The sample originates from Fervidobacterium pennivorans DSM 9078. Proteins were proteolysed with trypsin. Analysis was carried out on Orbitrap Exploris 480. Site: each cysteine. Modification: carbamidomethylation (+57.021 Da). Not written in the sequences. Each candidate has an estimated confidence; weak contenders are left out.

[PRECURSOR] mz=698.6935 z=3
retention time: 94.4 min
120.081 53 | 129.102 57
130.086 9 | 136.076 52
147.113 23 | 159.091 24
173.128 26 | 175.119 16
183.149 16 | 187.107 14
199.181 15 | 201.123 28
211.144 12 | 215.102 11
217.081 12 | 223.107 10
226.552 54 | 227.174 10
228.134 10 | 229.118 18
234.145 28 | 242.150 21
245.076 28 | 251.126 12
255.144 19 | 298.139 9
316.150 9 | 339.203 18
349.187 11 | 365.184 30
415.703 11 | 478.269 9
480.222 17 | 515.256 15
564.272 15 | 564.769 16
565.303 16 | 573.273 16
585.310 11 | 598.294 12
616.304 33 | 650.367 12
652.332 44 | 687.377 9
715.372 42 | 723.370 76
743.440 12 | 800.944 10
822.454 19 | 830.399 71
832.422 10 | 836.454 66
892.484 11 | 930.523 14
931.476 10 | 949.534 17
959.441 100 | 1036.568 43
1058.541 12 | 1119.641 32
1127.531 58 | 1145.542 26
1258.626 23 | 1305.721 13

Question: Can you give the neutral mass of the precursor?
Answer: 2093.059 Da, which is the difference m/z − 1.00728 multiplied by 3.

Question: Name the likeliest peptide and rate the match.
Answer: RDATATVDEVSLIASSIMSK
Reliability: 0.99

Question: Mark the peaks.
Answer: y1-H2O (129.102), y1-NH3 (130.086), y1 (147.113), TV-CO internal (173.128), VS internal (187.107), LI-CO internal (199.181), TV internal (201.123), VD internal (215.102), DE-CO internal (217.081), LI internal (227.174), EV internal (229.118), y2 (234.145), DE internal (245.076), TVD-H2O internal (298.139), TVD internal (316.150), b7-H2O^2 (349.187), y3 (365.184), b8^2 (415.703), y4 (478.269), b9^2 (480.222), b5 (515.256), b11-H2O^2 (564.272), b11-H2O^2 isotope (564.769), y5 (565.303), b11^2 (573.273), b6-H2O (598.294), b6 (616.304), y6 (652.332), a7 (687.377), b7 (715.372), y7 (723.370), b8 (830.399), y8 (836.454), y9 (949.534), b9 (959.441), y10 (1036.568), b11-H2O (1127.531), b11 (1145.542), b12 (1258.626)